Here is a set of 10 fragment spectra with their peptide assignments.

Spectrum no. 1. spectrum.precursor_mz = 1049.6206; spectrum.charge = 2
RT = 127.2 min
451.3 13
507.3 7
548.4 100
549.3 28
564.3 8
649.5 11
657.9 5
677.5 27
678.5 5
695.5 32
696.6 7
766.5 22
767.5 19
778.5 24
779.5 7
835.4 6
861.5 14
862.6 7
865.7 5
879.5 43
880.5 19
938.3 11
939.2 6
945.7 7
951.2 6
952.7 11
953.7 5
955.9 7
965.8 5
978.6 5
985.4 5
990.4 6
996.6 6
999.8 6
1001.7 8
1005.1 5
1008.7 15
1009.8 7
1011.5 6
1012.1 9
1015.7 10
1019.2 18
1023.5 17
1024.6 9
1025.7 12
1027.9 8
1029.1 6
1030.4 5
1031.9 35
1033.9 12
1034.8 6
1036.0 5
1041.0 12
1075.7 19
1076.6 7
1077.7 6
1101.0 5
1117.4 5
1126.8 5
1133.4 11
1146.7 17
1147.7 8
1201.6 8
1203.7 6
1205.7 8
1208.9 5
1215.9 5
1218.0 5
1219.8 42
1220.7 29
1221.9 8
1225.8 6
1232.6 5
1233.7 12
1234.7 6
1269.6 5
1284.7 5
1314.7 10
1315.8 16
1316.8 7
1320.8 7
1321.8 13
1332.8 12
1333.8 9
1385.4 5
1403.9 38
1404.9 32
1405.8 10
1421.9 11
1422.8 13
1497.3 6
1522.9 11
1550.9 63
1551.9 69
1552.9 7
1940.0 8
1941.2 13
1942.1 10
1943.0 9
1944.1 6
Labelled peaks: 451.3 -> y1, 507.3 -> b2, 548.4 -> y2, 549.3 -> y2 isotope, 564.3 -> b3, 649.5 -> a4, 677.5 -> b4, 695.5 -> y3, 696.6 -> y3 isotope, 766.5 -> y4, 778.5 -> b5, 779.5 -> b5 isotope, 861.5 -> b6-H2O, 865.7 -> y5, 879.5 -> b6, 880.5 -> b6 isotope, 952.7 -> y6, 953.7 -> y6 isotope, 1023.5 -> y7, 1024.6 -> y7 isotope, 1075.7 -> b8, 1076.6 -> b8 isotope, 1146.7 -> b9, 1147.7 -> b9 isotope, 1205.7 -> a10, 1219.8 -> y9, 1220.7 -> y9 isotope, 1233.7 -> b10, 1234.7 -> b10 isotope, 1314.7 -> b11-H2O, 1320.8 -> y10, 1332.8 -> b11, 1333.8 -> b11 isotope, 1403.9 -> b12, 1404.9 -> b12 isotope, 1421.9 -> y11, 1422.8 -> y11 isotope, 1522.9 -> a13, 1550.9 -> b13, 1551.9 -> b13 isotope
Assignment: [TMTpro]-TTGITTPVASVAFPK[TMTpro]
Probability correct: 99%
Modifications: a TMTpro tag on the N-terminus and a TMTpro tag on K15; Formula: C84[13C]14H162N18[15N]4O27; Calculated monoisotopic mass: 2097.2331 Da; Precursor error: -3.1 ppm; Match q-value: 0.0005

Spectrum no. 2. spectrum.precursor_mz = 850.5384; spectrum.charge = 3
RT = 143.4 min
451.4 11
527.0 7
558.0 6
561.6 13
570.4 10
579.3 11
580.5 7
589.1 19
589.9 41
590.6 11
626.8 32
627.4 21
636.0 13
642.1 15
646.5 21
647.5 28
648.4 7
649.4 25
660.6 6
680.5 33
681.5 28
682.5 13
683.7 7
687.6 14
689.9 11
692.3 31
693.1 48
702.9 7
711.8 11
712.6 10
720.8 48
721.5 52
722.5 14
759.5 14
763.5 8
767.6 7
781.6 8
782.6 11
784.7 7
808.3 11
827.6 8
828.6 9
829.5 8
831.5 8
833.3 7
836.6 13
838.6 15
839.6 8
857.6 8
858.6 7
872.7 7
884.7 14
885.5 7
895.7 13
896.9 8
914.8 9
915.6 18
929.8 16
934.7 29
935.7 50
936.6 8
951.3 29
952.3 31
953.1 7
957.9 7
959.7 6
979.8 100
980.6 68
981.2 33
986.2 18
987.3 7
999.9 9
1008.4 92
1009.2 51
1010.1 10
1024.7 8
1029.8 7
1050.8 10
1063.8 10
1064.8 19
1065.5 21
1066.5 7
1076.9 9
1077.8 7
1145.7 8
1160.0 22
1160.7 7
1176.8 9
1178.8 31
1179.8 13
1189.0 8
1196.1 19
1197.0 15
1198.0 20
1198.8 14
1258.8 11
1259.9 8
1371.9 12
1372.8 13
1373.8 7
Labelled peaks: 451.4 -> y1, 589.9 -> y5^2, 646.5 -> y6^2, 649.4 -> y3, 660.6 -> b3, 702.9 -> y7^2, 759.5 -> b4, 767.6 -> y8^2, 872.7 -> b5, 951.3 -> b12^2, 959.7 -> b6, 999.9 -> b13^2, 1063.8 -> y4-H2O, 1145.7 -> b8, 1178.8 -> y5, 1179.8 -> y5 isotope, 1258.8 -> b9, 1259.9 -> b9 isotope, 1371.9 -> b10, 1372.8 -> b10 isotope
Assignment: [TMTpro]-LLEVLSGEILPK[TMTpro]PTK[TMTpro]
Probability correct: 90%
Modifications: a TMTpro tag on the N-terminus, a TMTpro tag on K12 and a TMTpro tag on K15; Formula: C100[13C]21H208N20[15N]6O31; Calculated monoisotopic mass: 2548.6025 Da; Precursor error: -3.6 ppm; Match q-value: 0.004

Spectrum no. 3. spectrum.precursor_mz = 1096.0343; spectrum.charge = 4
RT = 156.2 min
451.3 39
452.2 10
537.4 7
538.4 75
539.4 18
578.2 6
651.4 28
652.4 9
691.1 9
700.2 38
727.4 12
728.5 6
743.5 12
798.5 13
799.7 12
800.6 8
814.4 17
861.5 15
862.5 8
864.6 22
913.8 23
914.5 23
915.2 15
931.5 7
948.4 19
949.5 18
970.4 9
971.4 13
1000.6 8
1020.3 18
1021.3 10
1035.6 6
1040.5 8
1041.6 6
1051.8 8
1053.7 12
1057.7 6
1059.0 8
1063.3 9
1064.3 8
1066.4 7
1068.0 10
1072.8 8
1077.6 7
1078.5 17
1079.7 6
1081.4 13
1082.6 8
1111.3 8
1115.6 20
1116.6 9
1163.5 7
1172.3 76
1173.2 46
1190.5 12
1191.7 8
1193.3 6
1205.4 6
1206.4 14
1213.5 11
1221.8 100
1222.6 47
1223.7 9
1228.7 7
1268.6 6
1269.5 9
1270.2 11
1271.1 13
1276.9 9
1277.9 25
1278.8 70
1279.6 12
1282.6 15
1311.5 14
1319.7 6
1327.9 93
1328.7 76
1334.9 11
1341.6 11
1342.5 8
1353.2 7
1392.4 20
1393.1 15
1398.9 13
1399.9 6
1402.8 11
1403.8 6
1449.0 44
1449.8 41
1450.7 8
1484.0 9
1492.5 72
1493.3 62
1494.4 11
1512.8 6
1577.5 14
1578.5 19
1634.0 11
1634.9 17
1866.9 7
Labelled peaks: 451.3 -> y1, 452.2 -> y1 isotope, 538.4 -> y2, 539.4 -> y2 isotope, 578.2 -> b11^2, 651.4 -> y3, 652.4 -> y3 isotope, 700.2 -> y10^2, 727.4 -> b7, 728.5 -> b7 isotope, 743.5 -> y11^2, 798.5 -> y4, 814.4 -> b8, 864.6 -> y13^2, 1000.6 -> y6, 1020.3 -> y16^2, 1040.5 -> b10, 1041.6 -> b10 isotope, 1115.6 -> y7, 1116.6 -> y7 isotope, 1172.3 -> b21^2, 1205.4 -> y19^2, 1221.8 -> b22^2, 1228.7 -> y8, 1271.1 -> y31^3, 1277.9 -> b23^2, 1327.9 -> b24^2, 1341.6 -> b13, 1342.5 -> b13 isotope, 1392.4 -> b25^2, 1398.9 -> y22^2 or y10, 1449.0 -> b26^2, 1492.5 -> b27^2, 1577.5 -> b29^2, 1634.0 -> b30^2
Assignment: [Acetyl]-AAAADERSPEDGEDEEEEEQLVLVELSGIIDSDFLSK[TMTpro]
Probability correct: 99%
Modifications: acetylation on the N-terminus and a TMTpro tag on K37; Formula: C180[13C]7H295N43[15N]2O75; Calculated monoisotopic mass: 4380.0829 Da; Precursor error: +5.8 ppm; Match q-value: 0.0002

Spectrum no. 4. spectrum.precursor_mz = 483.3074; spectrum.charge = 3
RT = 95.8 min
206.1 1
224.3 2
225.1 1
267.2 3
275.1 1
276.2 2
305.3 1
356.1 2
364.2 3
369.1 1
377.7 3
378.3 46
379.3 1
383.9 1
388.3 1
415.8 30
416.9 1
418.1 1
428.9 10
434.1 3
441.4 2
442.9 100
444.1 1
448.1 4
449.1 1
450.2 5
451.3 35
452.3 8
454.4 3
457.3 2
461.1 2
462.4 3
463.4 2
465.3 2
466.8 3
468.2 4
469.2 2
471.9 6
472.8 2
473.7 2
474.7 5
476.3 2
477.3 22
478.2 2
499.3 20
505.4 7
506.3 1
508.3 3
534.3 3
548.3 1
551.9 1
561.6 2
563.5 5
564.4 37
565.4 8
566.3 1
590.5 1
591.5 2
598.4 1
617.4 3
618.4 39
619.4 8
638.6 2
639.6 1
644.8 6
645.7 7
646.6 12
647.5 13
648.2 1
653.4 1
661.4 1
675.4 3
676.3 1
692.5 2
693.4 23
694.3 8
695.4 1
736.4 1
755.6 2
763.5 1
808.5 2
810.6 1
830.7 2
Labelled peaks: 364.2 -> a1, 378.3 -> b4^2, 415.8 -> y4^2, 442.9 -> b5^2, 451.3 -> y1, 452.3 -> y1 isotope, 499.3 -> b6^2, 505.4 -> b2, 506.3 -> b2 isotope, 564.4 -> y2, 565.4 -> y2 isotope, 618.4 -> b3, 619.4 -> b3 isotope, 675.4 -> y3-H2O, 676.3 -> y3-H2O isotope, 693.4 -> y3, 694.3 -> y3 isotope, 755.6 -> b4
Assignment: [TMTpro]-SLIHELK[TMTpro]
Probability correct: 98%
Modifications: a TMTpro tag on the N-terminus and a TMTpro tag on K7; Formula: C54[13C]14H116N12[15N]4O17; Calculated monoisotopic mass: 1446.9055 Da; Precursor error: -3.6 ppm; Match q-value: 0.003

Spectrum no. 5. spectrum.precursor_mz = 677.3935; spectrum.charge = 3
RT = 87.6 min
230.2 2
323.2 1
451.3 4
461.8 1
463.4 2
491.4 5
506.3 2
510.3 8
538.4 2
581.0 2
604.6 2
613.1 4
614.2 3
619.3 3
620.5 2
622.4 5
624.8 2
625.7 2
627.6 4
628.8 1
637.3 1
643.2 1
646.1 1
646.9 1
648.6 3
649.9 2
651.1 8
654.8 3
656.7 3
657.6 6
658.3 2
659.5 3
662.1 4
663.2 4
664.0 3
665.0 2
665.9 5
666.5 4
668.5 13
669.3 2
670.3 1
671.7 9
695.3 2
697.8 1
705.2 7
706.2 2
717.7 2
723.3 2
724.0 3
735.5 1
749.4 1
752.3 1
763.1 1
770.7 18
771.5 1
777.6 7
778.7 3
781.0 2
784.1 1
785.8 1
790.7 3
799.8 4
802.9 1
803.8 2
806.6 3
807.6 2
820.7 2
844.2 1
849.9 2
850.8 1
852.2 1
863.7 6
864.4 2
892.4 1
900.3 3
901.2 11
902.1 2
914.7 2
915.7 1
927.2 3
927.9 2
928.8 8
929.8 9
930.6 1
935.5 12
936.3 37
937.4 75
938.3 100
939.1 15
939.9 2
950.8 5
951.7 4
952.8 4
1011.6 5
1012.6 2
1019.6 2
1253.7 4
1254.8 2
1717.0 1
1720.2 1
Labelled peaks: 451.3 -> y1, 463.4 -> a1, 491.4 -> b1, 510.3 -> b6^2, 613.1 -> y8^2, 622.4 -> b2, 627.6 -> b8^2, 648.6 -> y9^2, 671.7 -> prec-H2O^3, 705.2 -> y10^2, 770.7 -> y11^2, 777.6 -> y4, 778.7 -> y4 isotope, 790.7 -> b11^2, 806.6 -> b4, 863.7 -> b5, 1011.6 -> y6, 1012.6 -> y6 isotope, 1253.7 -> b8, 1254.8 -> b8 isotope
Assignment: [TMTpro]-WMLAGRPHPTQK[TMTpro]
Probability correct: 99%
Modifications: a TMTpro tag on the N-terminus and a TMTpro tag on K12; Formula: C80[13C]14H150N22[15N]4O21S; Calculated monoisotopic mass: 2029.1541 Da; Precursor error: +2.3 ppm; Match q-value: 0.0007

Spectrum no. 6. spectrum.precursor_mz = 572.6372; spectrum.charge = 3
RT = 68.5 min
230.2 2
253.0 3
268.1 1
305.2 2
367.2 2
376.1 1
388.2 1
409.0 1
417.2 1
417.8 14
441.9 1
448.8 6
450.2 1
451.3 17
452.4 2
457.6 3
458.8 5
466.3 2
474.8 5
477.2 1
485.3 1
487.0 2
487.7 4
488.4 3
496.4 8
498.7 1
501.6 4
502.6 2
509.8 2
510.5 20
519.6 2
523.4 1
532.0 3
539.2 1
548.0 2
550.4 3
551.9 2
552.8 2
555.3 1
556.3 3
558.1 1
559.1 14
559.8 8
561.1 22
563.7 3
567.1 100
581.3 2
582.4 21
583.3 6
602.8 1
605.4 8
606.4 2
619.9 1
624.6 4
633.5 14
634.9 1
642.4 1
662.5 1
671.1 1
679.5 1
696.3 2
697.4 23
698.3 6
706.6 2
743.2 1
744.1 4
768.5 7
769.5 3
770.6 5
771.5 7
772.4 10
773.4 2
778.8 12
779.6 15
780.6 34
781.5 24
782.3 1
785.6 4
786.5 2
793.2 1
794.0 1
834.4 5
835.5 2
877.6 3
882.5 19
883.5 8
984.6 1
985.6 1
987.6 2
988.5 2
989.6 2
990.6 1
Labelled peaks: 417.8 -> y4^2, 451.3 -> y1, 452.4 -> y1 isotope, 474.8 -> y5^2, 510.5 -> b6^2, 556.3 -> y6^2, 582.4 -> y2, 583.3 -> y2 isotope, 605.4 -> b3, 606.4 -> b3 isotope, 633.5 -> b8^2, 697.4 -> y3, 698.3 -> y3 isotope, 768.5 -> b4, 769.5 -> b4 isotope, 834.4 -> y4, 835.5 -> y4 isotope, 882.5 -> b5, 883.5 -> b5 isotope
Assignment: [TMTpro]-ATQYNHDMK[TMTpro]
Probability correct: 99%
Modifications: a TMTpro tag on the N-terminus and a TMTpro tag on K9; Formula: C62[13C]14H120N16[15N]4O22S; Calculated monoisotopic mass: 1714.8958 Da; Precursor error: -3.5 ppm; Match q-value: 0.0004

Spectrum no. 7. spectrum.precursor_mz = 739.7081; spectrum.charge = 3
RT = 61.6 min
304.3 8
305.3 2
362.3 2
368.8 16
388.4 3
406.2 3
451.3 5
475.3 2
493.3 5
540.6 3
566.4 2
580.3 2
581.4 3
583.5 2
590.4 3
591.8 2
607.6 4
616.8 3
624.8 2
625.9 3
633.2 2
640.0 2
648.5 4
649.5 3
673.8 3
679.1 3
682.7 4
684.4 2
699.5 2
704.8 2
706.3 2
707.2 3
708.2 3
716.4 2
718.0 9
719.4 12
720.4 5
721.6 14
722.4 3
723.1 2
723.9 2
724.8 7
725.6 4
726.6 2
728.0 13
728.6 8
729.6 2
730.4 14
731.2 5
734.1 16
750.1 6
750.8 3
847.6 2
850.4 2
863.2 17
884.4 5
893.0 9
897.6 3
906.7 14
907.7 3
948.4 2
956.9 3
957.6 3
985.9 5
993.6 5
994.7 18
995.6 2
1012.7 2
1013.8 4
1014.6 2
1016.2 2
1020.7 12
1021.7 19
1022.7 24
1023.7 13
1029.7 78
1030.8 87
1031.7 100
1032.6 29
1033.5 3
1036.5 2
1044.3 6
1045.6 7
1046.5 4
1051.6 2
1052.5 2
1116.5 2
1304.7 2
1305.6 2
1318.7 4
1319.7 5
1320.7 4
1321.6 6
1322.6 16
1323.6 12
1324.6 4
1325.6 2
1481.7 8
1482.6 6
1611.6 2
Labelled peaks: 304.3 -> y2^2, 368.8 -> y3^2, 406.2 -> b1, 451.3 -> y1, 475.3 -> b2-H2O, 493.3 -> b2, 607.6 -> y2, 719.4 -> b4, 720.4 -> b4 isotope, 734.1 -> prec-H2O^3, 750.1 -> y10^2, 850.4 -> b5, 863.2 -> y12^2, 906.7 -> y13^2, 1051.6 -> b7, 1052.5 -> b7 isotope, 1481.7 -> b11, 1482.6 -> b11 isotope
Assignment: [TMTpro]-TSPEMSNSNNDERK[TMTpro]
Probability correct: 90%
Modifications: a TMTpro tag on the N-terminus and a TMTpro tag on K14; Formula: C77[13C]14H151N23[15N]4O34S; Calculated monoisotopic mass: 2216.0989 Da; Precursor error: +1.6 ppm; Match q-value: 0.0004

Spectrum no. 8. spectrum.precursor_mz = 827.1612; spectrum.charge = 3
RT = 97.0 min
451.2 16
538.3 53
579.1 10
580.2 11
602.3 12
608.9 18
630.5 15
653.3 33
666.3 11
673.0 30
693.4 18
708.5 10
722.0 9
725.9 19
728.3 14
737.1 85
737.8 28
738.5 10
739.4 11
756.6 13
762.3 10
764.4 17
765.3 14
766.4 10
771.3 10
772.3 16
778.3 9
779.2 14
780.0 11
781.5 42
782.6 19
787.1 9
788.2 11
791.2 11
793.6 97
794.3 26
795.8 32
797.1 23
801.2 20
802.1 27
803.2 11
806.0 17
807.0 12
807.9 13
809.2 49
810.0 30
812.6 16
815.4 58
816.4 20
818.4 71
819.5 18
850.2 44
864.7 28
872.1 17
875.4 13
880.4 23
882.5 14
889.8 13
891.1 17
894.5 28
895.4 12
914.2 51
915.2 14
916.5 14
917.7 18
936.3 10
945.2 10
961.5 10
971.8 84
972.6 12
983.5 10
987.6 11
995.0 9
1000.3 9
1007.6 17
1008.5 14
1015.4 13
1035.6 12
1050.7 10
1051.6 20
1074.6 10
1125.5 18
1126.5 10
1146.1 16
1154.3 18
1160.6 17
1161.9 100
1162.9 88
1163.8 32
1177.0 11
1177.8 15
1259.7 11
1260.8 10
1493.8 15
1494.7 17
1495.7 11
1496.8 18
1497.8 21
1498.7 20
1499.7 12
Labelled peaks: 451.2 -> y1, 538.3 -> y2, 608.9 -> b6^2, 653.3 -> y3, 673.0 -> b7^2, 737.1 -> b8^2, 781.5 -> y4, 782.6 -> y4 isotope, 793.6 -> b9^2, 815.4 -> y12^2, 850.2 -> b10^2, 872.1 -> y13^2, 894.5 -> y5, 895.4 -> y5 isotope, 914.2 -> b11^2, 971.8 -> b12^2, 987.6 -> b3, 1007.6 -> y6, 1008.5 -> y6 isotope, 1015.4 -> b13^2
Assignment: [TMTpro]-K[TMTpro]LHGTAQQLLQDSK[TMTpro]
Probability correct: 99%
Modifications: a TMTpro tag on the N-terminus, a TMTpro tag on K1 and a TMTpro tag on K14; Formula: C91[13C]21H190N24[15N]6O31; Calculated monoisotopic mass: 2478.4740 Da; Precursor error: -4.9 ppm; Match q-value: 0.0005

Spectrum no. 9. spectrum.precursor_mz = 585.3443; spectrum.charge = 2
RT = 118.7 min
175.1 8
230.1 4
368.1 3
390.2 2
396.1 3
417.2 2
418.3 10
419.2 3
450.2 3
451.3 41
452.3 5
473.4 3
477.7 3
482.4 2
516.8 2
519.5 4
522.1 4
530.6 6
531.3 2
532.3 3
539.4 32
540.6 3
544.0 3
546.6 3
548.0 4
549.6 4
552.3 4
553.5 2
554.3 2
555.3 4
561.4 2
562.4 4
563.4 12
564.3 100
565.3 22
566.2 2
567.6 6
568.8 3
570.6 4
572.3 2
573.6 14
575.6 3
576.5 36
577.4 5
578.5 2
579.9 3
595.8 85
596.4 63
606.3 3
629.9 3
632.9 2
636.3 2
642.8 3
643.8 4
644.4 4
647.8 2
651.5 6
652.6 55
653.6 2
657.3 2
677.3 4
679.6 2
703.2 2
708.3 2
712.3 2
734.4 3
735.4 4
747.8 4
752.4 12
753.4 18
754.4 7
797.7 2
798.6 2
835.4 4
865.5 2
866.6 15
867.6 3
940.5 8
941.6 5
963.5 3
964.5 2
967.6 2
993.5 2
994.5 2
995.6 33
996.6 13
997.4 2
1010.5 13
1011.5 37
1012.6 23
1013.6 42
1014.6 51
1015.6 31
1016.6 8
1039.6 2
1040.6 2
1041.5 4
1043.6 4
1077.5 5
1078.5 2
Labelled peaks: 175.1 -> y1, 417.2 -> y3, 418.3 -> b1, 419.2 -> b1 isotope, 564.3 -> y4, 565.3 -> y4 isotope, 576.5 -> prec-H2O^2, 606.3 -> b3, 734.4 -> y6-H2O, 752.4 -> y6, 753.4 -> b4, 754.4 -> b4 isotope, 866.6 -> b5, 867.6 -> b5 isotope, 995.6 -> b6, 996.6 -> b6 isotope
Assignment: [TMTpro]-LTSFIER
Probability correct: 95%
Modifications: a TMTpro tag on the N-terminus; Formula: C47[13C]7H89N11[15N]2O15; Calculated monoisotopic mass: 1168.6777 Da; Precursor error: -3.1 ppm; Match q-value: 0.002

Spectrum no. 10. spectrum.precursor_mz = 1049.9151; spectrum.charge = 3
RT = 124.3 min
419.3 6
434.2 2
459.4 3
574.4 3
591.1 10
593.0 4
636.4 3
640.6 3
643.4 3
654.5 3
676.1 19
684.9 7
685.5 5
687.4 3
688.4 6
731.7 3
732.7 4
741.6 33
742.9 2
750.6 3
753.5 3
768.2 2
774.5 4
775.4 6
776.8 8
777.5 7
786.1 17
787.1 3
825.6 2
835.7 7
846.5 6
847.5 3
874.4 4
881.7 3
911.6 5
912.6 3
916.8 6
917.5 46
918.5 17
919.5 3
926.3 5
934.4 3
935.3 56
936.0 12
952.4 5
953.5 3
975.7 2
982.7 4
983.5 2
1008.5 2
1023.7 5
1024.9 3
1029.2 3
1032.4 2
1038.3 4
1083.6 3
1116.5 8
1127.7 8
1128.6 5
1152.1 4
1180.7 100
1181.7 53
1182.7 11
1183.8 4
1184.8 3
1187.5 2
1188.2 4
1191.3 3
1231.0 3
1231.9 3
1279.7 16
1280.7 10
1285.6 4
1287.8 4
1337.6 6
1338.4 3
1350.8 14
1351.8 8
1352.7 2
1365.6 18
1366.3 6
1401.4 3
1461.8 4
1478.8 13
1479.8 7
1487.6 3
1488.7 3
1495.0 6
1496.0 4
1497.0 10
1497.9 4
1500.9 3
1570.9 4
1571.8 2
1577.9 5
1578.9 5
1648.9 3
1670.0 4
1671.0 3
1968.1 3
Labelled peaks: 419.3 -> b1, 574.4 -> y5, 591.1 -> y11^2, 676.1 -> y13^2, 687.4 -> y6, 688.4 -> b4, 741.6 -> b13-H2O^2, 774.5 -> y7, 775.4 -> b5, 786.1 -> b14^2, 835.7 -> b15^2, 846.5 -> b6, 847.5 -> b6 isotope, 881.7 -> y17^2, 911.6 -> y8, 912.6 -> y8 isotope, 917.5 -> b7, 918.5 -> b7 isotope, 935.3 -> b17^2, 1127.7 -> b9, 1128.6 -> b9 isotope, 1180.7 -> y11, 1181.7 -> y11 isotope, 1279.7 -> y12, 1280.7 -> y12 isotope, 1287.8 -> b24^2, 1350.8 -> y13, 1351.8 -> y13 isotope, 1365.6 -> y28^2, 1401.4 -> b26^2, 1478.8 -> y14, 1479.8 -> y14 isotope, 1570.9 -> b14, 1571.8 -> b14 isotope, 1577.9 -> y15, 1578.9 -> y15 isotope, 1648.9 -> y16, 1670.0 -> b15, 1671.0 -> b15 isotope, 1968.1 -> b18
Assignment: [TMTpro]-NPTASAAPLGTTLAVQAVPTAHSIVQATR
Probability correct: 99%
Modifications: a TMTpro tag on the N-terminus; Formula: C131[13C]7H232N38[15N]2O43; Calculated monoisotopic mass: 3146.7373 Da; Precursor error: -4.4 ppm; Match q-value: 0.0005

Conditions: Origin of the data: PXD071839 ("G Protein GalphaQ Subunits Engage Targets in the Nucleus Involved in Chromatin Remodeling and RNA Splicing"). The sample was taken from Homo sapiens. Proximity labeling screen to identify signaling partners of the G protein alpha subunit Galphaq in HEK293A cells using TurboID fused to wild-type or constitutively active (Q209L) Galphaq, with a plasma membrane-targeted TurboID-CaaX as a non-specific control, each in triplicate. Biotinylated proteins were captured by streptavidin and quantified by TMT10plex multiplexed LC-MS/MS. Sample details: strain: HEK293A; material: cells; extract: streptavidin pulldown of biotinylated proteins; multiplexed conditions: Galphaq(Q209L)-TurboID, Galphaq(wild type)-TurboID, TurboID-CaaX control. The peptides come from proteins digested with trypsin. Precursors were fragmented using CID; instrument: Orbitrap Fusion. MS2 resolution: low (0.5 m/z tolerance).